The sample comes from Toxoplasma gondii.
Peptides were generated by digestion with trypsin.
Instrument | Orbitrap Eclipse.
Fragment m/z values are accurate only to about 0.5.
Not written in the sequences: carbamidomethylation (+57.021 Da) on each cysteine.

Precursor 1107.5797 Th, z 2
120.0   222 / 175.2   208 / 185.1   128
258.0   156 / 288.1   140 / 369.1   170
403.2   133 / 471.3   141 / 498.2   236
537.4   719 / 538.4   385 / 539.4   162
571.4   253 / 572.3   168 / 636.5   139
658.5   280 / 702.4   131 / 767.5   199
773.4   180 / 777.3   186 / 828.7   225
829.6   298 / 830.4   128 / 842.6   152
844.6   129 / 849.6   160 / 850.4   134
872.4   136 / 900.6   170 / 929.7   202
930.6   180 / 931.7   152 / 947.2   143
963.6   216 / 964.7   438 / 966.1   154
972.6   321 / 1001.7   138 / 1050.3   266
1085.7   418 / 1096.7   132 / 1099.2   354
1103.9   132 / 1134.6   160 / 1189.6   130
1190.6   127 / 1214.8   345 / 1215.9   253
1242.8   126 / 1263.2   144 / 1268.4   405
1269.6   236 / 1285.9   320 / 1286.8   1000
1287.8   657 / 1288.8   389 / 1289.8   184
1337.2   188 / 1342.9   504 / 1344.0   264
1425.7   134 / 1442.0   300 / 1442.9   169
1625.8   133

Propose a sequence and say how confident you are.
  DGLTEEQVKELQNEVITLR (prob. 99%)

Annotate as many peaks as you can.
[(175.2, "y1"), (844.6, "y7"), (972.6, "y8"), (1085.7, "y9"), (1214.8, "y10"), (1342.9, "y11"), (1442.0, "y12"), (1050.3, "y18^2"), (773.4, "b7"), (872.4, "b8"), (1242.8, "b11"), (1215.9, "y10 isotope"), (1344.0, "y11 isotope"), (1442.9, "y12 isotope")]